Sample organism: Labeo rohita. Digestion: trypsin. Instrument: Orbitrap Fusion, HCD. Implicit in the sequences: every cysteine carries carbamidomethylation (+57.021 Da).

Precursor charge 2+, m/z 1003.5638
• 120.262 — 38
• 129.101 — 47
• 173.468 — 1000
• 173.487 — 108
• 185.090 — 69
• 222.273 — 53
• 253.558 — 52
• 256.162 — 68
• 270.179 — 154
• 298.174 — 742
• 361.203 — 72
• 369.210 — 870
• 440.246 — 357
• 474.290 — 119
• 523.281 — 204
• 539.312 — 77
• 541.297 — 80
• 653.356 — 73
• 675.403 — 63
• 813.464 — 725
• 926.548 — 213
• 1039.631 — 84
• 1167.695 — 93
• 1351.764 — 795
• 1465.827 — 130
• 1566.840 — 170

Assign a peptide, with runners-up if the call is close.
(ac)-AAIAATNPSQLLPLELVDK (0.99)

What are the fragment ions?
361.203 is y3 | 474.290 is y4 | 813.464 is y7 | 926.548 is y8 | 1039.631 is y9 | 1167.695 is y10 | 1351.764 is y12 | 1465.827 is y13 | 1566.840 is y14 | 185.090 is b2 | 298.174 is b3 | 369.210 is b4 | 440.246 is b5 | 541.297 is b6 | 129.101 is y1-H2O | 523.281 is b6-H2O | 270.179 is a3 | 256.162 is int(AIA) | 539.312 is int(PSQLL)

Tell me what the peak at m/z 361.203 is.
The signal at m/z 361.203 is annotated y3: the last 3 residues (VDK), charge 1+.

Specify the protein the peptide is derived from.
U6 snRNA-associated Sm-like protein LSm5 (LSM5, A0ABQ8M6Y5), residues 2 to 20.

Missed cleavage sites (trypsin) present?
Zero.

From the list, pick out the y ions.
y3, y4, y7, y8, y9, y10, y12, y13 and y14.